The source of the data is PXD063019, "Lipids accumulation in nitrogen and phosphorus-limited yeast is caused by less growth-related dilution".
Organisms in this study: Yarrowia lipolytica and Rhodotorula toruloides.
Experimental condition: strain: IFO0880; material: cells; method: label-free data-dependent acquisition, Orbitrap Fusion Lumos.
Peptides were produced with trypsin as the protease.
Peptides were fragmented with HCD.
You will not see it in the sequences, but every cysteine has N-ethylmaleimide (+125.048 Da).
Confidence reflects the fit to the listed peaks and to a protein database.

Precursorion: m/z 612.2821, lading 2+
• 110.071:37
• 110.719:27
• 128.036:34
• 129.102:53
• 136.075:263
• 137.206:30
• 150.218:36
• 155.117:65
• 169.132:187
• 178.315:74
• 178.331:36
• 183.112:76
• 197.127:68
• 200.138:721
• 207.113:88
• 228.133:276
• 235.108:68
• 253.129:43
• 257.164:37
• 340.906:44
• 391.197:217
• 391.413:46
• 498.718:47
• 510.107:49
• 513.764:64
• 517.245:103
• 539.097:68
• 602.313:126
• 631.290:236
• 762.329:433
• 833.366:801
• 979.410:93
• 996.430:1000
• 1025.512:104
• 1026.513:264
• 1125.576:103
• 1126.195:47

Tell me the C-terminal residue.
It is arginine (R).

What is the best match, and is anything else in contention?
NLYAMNNNGGR
How sure: confident
Runners-up: none close

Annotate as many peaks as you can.
y5 (517.245) | y6 (631.290) | y7 (762.329) | y8 (833.366) | y9 (996.430) | y9^2 (498.718) | b2 (228.133) | b3 (391.197) | y9-17 (979.410) | a2 (200.138) | internal YA-28 (207.113) | internal YA (235.108) | imm. Y (136.075)